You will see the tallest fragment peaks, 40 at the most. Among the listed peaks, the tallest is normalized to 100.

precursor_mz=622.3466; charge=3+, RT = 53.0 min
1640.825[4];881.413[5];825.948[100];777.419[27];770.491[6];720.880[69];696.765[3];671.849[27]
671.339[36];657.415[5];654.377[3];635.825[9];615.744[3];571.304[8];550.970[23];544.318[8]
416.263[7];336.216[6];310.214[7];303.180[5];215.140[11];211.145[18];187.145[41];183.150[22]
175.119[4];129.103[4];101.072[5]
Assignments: immonium Q = 101.072, y1 = 175.119, int LP-CO = 183.150, a2 = 187.145, int LP = 211.145, b2 = 215.140, y3 = 303.180, int PLV = 310.214, y4 = 416.263, y5 = 544.318, y15^3 = 550.970, y10^2 = 571.304, y11^2 = 635.825, y6 = 657.415, y12^2 = 671.339, y13^2 = 720.880, y7 = 770.491, y14^2 = 777.419, y15^2 = 825.948
What it could be:
* TLPLVAEYADILQIGAR with a sodium ion in place of a proton (+21.982 Da) (unlocalised) (90%)
Measured neutral mass: 1864.018 Da

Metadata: Source species: Desulfofundulus sp. TPOSR. Sample conditions: strain: TPOSR (DSM 110707); genome: GCF_011393055.1; material: cells; treatment: lactate (20 mM) as electron donor; time: mid-exponential phase. For digestion, trypsin was used. The measurements used Orbitrap Exploris 480 as the mass spectrometer and HCD for fragmentation.